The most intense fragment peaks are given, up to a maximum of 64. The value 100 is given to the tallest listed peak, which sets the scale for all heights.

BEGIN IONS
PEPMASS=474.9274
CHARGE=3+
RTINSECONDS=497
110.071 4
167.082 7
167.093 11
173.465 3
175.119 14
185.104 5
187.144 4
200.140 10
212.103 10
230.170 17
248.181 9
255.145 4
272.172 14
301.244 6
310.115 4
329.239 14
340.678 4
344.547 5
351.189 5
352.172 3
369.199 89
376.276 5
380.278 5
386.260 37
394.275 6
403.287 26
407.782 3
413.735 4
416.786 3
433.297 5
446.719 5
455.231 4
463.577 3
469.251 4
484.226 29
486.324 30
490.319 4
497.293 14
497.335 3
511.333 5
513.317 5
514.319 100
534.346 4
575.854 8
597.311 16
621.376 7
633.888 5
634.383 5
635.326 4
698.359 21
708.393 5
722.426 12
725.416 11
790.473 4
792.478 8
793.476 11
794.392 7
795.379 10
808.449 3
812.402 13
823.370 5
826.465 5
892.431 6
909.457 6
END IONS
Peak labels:
- y1, 175.12
- y2, 369.20
- y2++, 185.10
- y3, 484.23
- y4, 597.31
- y5, 698.36
- y6, 812.40
- y7, 909.46
- y7++, 455.23
- b1, 329.24
- b2, 386.26
- b3, 514.32
- b5, 725.42
- b6, 826.47
- y2-H2O, 351.19
- y2-NH3, 352.17
- y5-H2O++, 340.68
- y6-H2O, 794.39
- y6-NH3, 795.38
- y7-NH3, 892.43
- y7-NH3++, 446.72
- b3-NH3, 497.29
- b5-NH3, 708.39
- b6-H2O, 808.45
- a1, 301.24
- a3, 486.32
- precursor-NH3+++, 469.25
- internal PN, 212.10
- internal DH[Carbamidomethyl], 310.12
- H immonium, 110.07
- cleaved tag, 230.17
Sequence: [TMT6plex]-VGQPNTIDH[Carbamidomethyl]R
P(correct): 90%
Mods: a TMT 6/10/11-plex tag on the N-terminus and carbamidomethylation on H9 | Chemical formula: C57[13C]4H100N19[15N]O19 | Monoisotopic mass: 1421.7578 Da | Precursor error: +1.8 ppm | Bonds covered: 9 of 9 | Source protein: Inorganic pyrophosphatase (CTHT_0054290, G0SBP3) | Residues: 106-115 | Precursor neutral mass: 1421.760 Da | Order not shown by the fragments: none

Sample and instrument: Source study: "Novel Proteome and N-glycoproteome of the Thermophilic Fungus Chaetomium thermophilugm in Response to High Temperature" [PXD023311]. The biological source of the sample is Thermochaetoides thermophila. Experimental condition: strain: CGMCC 3.17990; material: mycelium; medium: CCM medium; time: 3 days growth; temperature: 30, 50 and 55 °C mixed in one TMT set; fraction: 15. Cleavage enzyme: trypsin. Instrument: Q Exactive Plus; fragmentation: HCD.